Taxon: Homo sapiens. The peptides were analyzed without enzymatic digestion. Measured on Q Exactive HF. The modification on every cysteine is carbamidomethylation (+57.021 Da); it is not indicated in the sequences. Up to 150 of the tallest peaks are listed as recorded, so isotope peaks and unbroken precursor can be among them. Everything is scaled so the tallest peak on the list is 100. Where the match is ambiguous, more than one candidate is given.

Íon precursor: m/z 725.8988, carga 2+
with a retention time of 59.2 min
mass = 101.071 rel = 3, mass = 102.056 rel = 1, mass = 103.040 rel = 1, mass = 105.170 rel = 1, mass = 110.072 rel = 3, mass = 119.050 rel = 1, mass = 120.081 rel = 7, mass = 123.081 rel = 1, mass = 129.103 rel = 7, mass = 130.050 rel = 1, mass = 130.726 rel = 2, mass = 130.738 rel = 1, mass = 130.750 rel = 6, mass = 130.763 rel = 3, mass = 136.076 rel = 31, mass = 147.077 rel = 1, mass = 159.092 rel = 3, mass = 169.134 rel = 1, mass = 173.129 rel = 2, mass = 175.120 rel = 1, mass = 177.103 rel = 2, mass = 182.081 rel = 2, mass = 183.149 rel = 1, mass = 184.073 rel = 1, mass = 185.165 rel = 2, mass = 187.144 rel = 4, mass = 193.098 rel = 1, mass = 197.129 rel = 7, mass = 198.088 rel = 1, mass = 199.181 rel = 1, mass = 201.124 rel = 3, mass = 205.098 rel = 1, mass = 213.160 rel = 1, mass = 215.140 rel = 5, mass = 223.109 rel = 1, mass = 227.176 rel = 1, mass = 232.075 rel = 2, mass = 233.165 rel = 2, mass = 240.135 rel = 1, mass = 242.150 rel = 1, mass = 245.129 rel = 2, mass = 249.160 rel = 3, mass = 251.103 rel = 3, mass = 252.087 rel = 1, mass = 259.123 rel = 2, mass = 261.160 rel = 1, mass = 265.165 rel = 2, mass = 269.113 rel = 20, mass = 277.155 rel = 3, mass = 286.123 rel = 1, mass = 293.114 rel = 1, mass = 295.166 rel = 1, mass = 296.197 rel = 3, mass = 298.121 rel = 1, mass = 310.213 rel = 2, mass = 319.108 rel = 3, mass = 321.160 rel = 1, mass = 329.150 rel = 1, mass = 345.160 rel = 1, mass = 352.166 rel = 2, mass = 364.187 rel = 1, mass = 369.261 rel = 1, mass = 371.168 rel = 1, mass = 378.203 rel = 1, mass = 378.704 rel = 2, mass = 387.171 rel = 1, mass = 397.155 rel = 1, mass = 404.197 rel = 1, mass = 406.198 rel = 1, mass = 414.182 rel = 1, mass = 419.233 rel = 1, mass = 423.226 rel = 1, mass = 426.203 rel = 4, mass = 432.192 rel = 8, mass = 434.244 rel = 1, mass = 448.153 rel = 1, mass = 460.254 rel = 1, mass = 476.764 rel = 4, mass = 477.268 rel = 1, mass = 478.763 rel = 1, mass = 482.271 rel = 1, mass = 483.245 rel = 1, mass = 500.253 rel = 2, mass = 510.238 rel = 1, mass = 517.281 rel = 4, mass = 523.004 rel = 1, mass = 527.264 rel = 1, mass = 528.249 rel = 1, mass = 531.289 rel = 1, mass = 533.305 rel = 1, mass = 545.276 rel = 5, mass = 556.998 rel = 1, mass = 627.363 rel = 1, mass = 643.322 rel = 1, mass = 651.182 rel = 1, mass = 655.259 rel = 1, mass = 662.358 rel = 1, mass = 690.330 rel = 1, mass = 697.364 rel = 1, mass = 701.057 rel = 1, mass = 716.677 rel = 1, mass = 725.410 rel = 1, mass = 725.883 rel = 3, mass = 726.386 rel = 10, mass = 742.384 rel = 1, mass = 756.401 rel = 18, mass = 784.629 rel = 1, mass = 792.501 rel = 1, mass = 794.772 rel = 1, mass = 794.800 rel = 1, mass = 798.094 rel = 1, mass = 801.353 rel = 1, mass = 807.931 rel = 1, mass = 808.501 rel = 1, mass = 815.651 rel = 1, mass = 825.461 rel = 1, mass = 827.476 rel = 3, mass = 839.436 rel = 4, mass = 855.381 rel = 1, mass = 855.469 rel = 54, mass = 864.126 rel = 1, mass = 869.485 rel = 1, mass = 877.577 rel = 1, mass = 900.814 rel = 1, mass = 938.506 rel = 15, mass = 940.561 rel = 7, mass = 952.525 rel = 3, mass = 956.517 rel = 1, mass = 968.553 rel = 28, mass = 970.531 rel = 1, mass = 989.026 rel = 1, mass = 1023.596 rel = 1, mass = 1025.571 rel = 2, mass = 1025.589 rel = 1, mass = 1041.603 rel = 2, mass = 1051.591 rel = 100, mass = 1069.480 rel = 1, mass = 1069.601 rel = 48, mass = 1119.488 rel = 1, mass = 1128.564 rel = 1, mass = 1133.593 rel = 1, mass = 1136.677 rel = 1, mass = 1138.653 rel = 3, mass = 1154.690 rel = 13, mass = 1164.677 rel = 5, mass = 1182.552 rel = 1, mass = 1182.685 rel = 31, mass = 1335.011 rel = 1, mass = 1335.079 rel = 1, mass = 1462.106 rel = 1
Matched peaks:
269.113 y2 +YS
483.245 y4 +TI
213.160 b2 +LV
369.261 b3 +R
627.363 b7
756.401 b8 +E
378.704 b8 2+
855.469 b9 +V
968.553 b10 +I
1069.601 b11 +T
1182.685 b12 +I
251.103 y2-H2O
364.187 y3-H2O
419.233 b9-H2O 2+
1051.591 b11-H2O
1164.677 b12-H2O
185.165 a2
827.476 a9
940.561 a10
1041.603 a11
1154.690 a12
187.144 internal-IT-CO
197.129 internal-IT-H2O
215.140 internal-IT
249.160 internal-IY-CO
277.155 internal-IY
378.203 internal-TIY
102.056 imm E
136.076 imm Y
First choice: LVRGGGSEVITIYS (probable, 90%)
Calculated monoisotopic mass: 1449.7827 Da; Precursor error: +0.2 ppm; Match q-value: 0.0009; Order taken from the database: L1-V2, G4-S7, Y13-S14